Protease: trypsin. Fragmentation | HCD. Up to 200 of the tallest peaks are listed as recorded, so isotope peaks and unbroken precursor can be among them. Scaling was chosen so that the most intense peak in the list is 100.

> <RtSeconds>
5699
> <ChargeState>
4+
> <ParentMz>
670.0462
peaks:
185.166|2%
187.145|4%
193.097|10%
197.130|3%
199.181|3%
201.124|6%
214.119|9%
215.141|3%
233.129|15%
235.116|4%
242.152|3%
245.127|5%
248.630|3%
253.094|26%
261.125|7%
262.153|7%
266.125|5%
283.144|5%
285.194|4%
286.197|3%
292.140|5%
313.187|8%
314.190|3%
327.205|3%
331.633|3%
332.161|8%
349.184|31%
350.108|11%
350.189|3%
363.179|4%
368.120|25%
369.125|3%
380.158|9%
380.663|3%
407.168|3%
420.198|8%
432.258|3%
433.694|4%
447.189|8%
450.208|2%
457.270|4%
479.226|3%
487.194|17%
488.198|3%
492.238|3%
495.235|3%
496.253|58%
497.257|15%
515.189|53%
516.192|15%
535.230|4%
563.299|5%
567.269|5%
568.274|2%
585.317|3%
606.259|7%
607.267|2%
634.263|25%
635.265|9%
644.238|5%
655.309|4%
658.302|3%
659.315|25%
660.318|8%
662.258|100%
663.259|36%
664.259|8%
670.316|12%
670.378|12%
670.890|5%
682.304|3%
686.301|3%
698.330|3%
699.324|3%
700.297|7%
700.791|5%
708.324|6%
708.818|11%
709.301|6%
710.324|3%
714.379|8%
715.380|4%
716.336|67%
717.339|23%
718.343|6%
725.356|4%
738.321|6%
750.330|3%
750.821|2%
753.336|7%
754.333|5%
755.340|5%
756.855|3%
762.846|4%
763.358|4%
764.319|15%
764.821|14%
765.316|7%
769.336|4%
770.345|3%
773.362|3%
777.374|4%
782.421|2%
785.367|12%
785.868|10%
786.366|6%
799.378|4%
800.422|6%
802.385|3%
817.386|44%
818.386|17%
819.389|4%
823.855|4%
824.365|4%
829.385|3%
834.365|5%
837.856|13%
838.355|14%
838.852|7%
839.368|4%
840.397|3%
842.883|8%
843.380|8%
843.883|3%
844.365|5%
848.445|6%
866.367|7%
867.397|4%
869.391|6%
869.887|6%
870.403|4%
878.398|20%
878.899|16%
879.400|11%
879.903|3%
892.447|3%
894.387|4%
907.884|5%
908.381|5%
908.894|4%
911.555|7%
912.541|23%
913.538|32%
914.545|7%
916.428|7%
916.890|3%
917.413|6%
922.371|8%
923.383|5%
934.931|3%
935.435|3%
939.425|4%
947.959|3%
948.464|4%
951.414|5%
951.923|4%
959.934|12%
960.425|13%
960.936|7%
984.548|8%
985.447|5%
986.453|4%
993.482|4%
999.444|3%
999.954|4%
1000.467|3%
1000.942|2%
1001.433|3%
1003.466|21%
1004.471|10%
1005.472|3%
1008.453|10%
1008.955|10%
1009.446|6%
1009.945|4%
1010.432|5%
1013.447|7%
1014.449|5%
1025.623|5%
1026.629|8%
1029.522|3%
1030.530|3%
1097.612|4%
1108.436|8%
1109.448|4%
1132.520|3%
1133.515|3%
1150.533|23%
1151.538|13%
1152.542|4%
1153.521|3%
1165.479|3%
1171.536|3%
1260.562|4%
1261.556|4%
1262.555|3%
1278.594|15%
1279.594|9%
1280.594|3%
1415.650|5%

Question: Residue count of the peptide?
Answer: It contains 22 residues.

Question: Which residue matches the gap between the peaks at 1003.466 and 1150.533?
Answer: The two peaks differ by 147.067; this matches phenylalanine (F), residue mass 147.068.

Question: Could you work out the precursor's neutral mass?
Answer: Evaluating 4 × (m/z − 1.00728) gives 2676.156 Da.

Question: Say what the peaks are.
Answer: 262.153 = y2, 349.184 = y3, 496.253 = y4, 248.630 = y4++, 659.315 = y5, 716.336 = y6, 817.386 = y7, 1003.466 = y8, 1150.533 = y9, 1278.594 = y10, 1415.650 = y11, 708.324 = y11++, 756.855 = y12++, 785.367 = y13++, 842.883 = y14++, 878.398 = y15++, 959.934 = y16++, 1008.453 = y17++, 253.094 = b2, 368.120 = b3, 515.189 = b4, 662.258 = b5, 331.633 = b5++, 380.158 = b6++, 922.371 = b7, 1108.436 = b9, 764.319 = b13++, 837.856 = b14++, 245.127 = y2-NH3, 332.161 = y3-NH3, 479.226 = y4-NH3, 698.330 = y6-H2O, 799.378 = y7-H2O, 985.447 = y8-H2O, 1132.520 = y9-H2O, 834.365 = y14-NH3++, 869.391 = y15-H2O++, 951.414 = y16-NH3++, 999.444 = y17-H2O++, 350.108 = b3-H2O, 487.194 = a4, 634.263 = a5, 233.129 = int PY-CO, 261.125 = int PY, 266.125 = int HQ, 292.140 = int GPH, 363.179 = int PHQ, 407.168 = int DGPH, 420.198 = int GPHQ, 447.189 = int PYAD, 350.189 = y3 13C, 369.125 = b3 13C, 380.663 = b6++ 13C, 488.198 = a4 13C, 497.257 = y4 13C, 516.192 = b4 13C, 635.265 = a5 13C, 660.318 = y5 13C, 663.259 = b5 13C, 664.259 = b5 13C2, 717.339 = y6 13C, 718.343 = y6 13C2, 764.821 = b13++ 13C, 765.316 = b13++ 13C2, 785.868 = y13++ 13C, 786.366 = y13++ 13C2, 818.386 = y7 13C, 819.389 = y7 13C2, 838.355 = b14++ 13C, 838.852 = b14++ 13C2, 843.380 = y14++ 13C, 843.883 = y14++ 13C2, 869.887 = y15-H2O++ 13C, 878.899 = y15++ 13C, 879.400 = y15++ 13C2, 879.903 = y15++ 13C3, 951.923 = y16-NH3++ 13C, 986.453 = y8-H2O 13C, 999.954 = y17-H2O++ 13C, 1004.471 = y8 13C, 1005.472 = y8 13C2, 1008.955 = y17++ 13C, 1109.448 = b9 13C, 1133.515 = y9-H2O 13C, 1151.538 = y9 13C, 1152.542 = y9 13C2, 1279.594 = y10 13C, 1280.594 = y10 13C2

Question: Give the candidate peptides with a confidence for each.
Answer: HDDFFPYADGPHQFWTGYFSSR (99%)

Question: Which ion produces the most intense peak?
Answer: The ion at m/z 662.258 is b5, corresponding to the first 5 residues (HDDFF), charge 1+.

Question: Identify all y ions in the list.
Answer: y2, y3, y4, y5, y6, y7, y8, y9, y10, y11, y12, y13, y14, y15, y16 and y17.